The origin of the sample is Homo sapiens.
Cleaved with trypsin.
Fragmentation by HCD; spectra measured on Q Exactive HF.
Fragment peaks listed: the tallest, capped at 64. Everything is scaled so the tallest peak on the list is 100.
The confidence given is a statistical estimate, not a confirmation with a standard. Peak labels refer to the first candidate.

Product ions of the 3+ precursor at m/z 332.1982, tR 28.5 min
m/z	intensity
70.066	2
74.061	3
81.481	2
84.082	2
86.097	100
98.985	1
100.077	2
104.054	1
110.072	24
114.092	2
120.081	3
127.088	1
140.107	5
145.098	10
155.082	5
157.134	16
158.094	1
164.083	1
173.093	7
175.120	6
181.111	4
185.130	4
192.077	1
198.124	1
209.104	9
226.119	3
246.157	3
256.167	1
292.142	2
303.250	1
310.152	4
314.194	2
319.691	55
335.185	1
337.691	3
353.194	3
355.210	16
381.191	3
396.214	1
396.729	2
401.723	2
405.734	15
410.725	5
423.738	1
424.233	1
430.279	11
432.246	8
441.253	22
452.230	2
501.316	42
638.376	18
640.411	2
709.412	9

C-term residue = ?
The residue is arginine (R).

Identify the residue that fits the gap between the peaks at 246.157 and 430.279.
Between the peaks lies a gap of 184.122, matching lysine (K) with propionylation, for which the residue mass is 184.121.

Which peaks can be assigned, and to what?
175.120 y1 +R; 246.157 y2 +A; 430.279 y3 +K(+56.03); 501.316 y4 +A; 638.376 y5 +H; 319.691 y5++; 709.412 y6 +A; 355.210 y6++; 405.734 y7++ +T; 441.253 y8++ +A; 185.130 b2 +LA; 158.094 y1-NH3; 396.729 y7-H2O++; 432.246 y8-H2O++; 157.134 a2; 145.098 AT-CO internal; 155.082 AT-H2O internal; 173.093 AT internal; 209.104 AH internal; 256.167 AK(+56.03) internal; 292.142 TAH-H2O internal; 310.152 TAH internal; 381.191 ATAH internal; 74.061 imm T; 86.097 imm L/I; 110.072 imm H

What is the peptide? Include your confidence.
LATAHAK(+56.03)AR, probability 90%

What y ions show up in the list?
y1, y2, y3, y4, y5, y6, y7 and y8.